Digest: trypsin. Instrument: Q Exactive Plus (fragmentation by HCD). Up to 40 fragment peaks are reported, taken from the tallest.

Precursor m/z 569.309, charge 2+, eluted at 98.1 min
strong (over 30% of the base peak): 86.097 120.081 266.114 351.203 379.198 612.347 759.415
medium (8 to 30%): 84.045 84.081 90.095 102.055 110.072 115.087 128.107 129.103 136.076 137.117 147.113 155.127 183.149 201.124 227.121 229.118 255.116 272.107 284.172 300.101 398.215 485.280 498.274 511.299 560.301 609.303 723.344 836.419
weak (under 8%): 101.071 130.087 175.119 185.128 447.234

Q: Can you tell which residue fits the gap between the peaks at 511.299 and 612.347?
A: The difference is 101.048, which corresponds to threonine (T), residue mass 101.048.

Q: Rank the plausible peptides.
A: [-17.0265]-QGPLFTLGGHK, 99%

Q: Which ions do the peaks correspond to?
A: 84.045 [a1], 84.081 [imm K-NH3], 86.097 [imm L/I], 101.071 [imm Q], 110.072 [imm H], 120.081 [imm F], 129.103 [y1-H2O], 130.087 [y1-NH3], 147.113 [y1], 266.114 [b3], 284.172 [y2], 351.203 [a4], 379.198 [b4], 398.215 [y4], 485.280 [y9^2], 511.299 [y5], 560.301 [prec-H2O^2], 609.303 [b6-H2O], 612.347 [y6], 759.415 [y7]

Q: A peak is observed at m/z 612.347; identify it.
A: m/z 612.347 corresponds to y6, i.e. the last 6 residues (TLGGHK), charge 1+.

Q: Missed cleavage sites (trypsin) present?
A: Zero missed sites.

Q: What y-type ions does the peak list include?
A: y1, y2, y4, y5, y6, y7 and y9.

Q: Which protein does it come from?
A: Telomerase Cajal body protein 1 homolog (WDR79, Q6NL34), residues 370 to 380.